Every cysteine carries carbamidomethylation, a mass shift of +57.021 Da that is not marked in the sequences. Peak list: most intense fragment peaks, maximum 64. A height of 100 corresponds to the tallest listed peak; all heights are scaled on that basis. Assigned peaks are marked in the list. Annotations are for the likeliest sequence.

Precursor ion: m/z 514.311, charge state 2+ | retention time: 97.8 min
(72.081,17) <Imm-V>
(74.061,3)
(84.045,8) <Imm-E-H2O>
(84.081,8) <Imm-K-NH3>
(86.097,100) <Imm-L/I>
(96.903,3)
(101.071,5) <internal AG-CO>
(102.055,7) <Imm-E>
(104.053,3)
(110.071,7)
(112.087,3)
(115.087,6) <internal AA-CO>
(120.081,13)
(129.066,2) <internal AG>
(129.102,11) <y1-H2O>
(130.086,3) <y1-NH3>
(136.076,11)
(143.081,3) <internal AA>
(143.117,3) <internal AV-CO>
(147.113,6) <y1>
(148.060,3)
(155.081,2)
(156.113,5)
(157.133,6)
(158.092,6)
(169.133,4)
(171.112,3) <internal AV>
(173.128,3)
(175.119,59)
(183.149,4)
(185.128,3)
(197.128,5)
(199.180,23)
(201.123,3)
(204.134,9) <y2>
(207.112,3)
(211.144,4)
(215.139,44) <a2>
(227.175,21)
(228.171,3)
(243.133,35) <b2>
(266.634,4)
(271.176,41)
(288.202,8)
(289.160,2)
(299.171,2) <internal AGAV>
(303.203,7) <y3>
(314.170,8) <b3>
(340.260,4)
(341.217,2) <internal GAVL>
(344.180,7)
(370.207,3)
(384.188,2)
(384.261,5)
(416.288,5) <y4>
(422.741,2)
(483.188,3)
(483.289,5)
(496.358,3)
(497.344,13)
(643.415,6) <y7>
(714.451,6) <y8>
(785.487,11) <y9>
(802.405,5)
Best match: LEAAGAVLVGK
P(correct): 99%
Modifications: none; Elemental formula: C46H82N12O14; Monoisotopic mass: 1026.6073 Da; Share of listed intensity explained: 51%; Bonds covered: 7 of 10; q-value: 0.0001; Precursor neutral mass: 1026.607 Da

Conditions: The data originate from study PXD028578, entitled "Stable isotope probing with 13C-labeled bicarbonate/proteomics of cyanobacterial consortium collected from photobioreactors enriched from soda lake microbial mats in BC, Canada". Conditions of this sample: organism: cyanobacterial consortium (Candidatus Phormidium alkaliphilum with heterotrophic bacteria); material: cell pellet; treatment: 13C-bicarbonate (2% 13C); setting: stirred photobioreactor, 16:8 h light:dark. Digestion protease: trypsin. Spectra were acquired by HCD fragmentation; the instrument was Q Exactive.